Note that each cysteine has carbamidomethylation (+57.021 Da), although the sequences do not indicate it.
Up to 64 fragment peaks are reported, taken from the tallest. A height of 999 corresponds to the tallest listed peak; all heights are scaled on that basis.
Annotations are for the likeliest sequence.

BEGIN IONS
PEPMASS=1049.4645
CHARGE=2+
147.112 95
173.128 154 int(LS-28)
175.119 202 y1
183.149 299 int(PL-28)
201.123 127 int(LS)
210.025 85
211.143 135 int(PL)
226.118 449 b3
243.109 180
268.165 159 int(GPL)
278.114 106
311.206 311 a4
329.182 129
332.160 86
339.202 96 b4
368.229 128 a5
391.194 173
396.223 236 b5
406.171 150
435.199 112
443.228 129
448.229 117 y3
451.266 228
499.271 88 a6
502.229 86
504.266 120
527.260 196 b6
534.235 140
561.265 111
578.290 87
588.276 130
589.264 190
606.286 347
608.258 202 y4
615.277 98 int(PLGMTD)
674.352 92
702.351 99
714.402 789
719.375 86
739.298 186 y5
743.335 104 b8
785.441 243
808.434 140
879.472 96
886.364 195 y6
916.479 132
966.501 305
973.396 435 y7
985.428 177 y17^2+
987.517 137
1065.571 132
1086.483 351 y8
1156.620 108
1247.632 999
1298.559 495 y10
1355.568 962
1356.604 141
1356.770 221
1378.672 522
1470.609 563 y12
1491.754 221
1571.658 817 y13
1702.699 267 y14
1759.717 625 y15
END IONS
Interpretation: AGPLGMTDGPDLSFMCSWR - 99%
Mods: only the fixed ones
Formula: C90H136N24O28S3
Species: Mus musculus
Observed mass: 2096.914 Da
Order not shown by the fragments: A1-G2, P10-D11, S17-W18

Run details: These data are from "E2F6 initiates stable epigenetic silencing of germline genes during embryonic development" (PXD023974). Material from Mus musculus was analysed. Recorded for this sample: strain: E14TG2a embryonic stem cells; material: nuclear extract; genotype: control (no tagged E2F6); treatment: anti-HA immunoprecipitation. Instrument for these spectra: Q Exactive Plus.